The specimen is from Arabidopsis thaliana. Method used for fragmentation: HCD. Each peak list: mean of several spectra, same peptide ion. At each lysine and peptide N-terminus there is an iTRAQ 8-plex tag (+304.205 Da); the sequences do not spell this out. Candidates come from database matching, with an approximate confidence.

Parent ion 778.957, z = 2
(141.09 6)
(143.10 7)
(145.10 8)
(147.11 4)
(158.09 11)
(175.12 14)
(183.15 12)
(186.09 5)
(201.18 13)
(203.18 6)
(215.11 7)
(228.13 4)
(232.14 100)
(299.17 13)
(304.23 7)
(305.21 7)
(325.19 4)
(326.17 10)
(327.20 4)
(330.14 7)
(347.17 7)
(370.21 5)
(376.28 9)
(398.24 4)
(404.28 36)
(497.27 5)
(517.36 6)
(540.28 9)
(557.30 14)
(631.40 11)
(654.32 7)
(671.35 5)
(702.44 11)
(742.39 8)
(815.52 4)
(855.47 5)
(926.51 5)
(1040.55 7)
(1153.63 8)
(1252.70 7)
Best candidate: VINALANPIDGR
Reliability: very high, 99%
Mods: only the fixed ones
Molecular formula: C61[13C]7H117N20[15N]O20
Calculated mass: 1555.8989 Da
Share of listed intensity explained: 80%
Organism: Arabidopsis thaliana
Order not shown by the fragments: P8-I9
Explained peaks: y1-NH3 158.09, y1 175.12, int(NA) 186.09, y2-NH3 215.11, int(IN) 228.13, y2 232.14, int(INA) 299.17, intact tag 305.21, int(NPI) 325.19, int(PID) 326.17, y3-NH3 330.14, y3 347.17, int(NALA) 370.21, a1 376.28, b1 404.28, b2 517.36, y5-NH3 540.28, y5 557.30, b3 631.40, y6-NH3 654.32, y6 671.35, b4 702.44, y7 742.39, b5 815.52, y8 855.47, y9 926.51, y10 1040.55, y11 1153.63